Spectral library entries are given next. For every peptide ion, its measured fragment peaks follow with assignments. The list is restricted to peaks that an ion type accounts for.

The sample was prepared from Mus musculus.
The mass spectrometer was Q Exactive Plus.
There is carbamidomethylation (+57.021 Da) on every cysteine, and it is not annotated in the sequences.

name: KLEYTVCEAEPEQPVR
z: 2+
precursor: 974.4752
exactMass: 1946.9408
mass: [175.119, 224.175, 242.185, 353.217, 499.298, 506.298, 534.292, 617.329, 635.337, 706.412, 716.397, 725.392, 734.406, 854.438, 894.440, 925.471, 965.471, 965.966, 1023.478, 1054.512, 1094.518, 1214.543, 1223.558, 1313.612, 1414.661, 1577.722, 1706.766, 1819.858]
abundance: [23, 5, 13, 12, 25, 9, 16, 9, 13, 8, 11, 100, 27, 23, 8, 39, 16, 25, 11, 27, 10, 94, 33, 51, 54, 51, 29, 13]
annotation: ["y_1", "b_2-H2O", "b_2", "b_3-H2O", "y_4", "a_4", "b_4", "b_5-H2O", "b_5", "a_6", "b_6-H2O", "y_6", "b_6", "y_7", "b_7", "y_8", "precursor-H2O^2", "precursor-NH3^2", "b_8", "y_9", "b_9", "y_10", "b_10", "y_11", "y_12", "b_13", "y_14", "y_15"]
Confidence in the match: 0.99